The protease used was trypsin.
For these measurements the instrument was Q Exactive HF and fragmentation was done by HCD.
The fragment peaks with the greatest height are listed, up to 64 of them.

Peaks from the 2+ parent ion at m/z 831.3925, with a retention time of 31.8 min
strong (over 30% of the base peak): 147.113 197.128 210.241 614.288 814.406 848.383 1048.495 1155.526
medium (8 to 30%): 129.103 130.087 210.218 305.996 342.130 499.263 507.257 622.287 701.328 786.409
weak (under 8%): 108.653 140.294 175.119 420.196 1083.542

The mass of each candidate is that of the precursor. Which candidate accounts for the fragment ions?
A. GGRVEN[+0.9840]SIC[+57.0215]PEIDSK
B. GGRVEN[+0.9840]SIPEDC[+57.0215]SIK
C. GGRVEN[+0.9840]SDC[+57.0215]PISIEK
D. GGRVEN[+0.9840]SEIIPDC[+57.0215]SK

The answer is B. Tally of matched b and y ions: 7 for A, 10 for B, 5 for C and 5 for D.

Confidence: 99%
Annotation: 147.113 = y1+; 507.257 = y4+; 622.287 = y5+; 848.383 = y7+; 1048.495 = y9+; 499.263 = b5+; 614.288 = b6+; 701.328 = b7+; 814.406 = b8+; 1155.526 = b11+; 129.103 = y1-H2O+; 130.087 = y1-NH3+; 786.409 = a8+; 342.130 = PED internal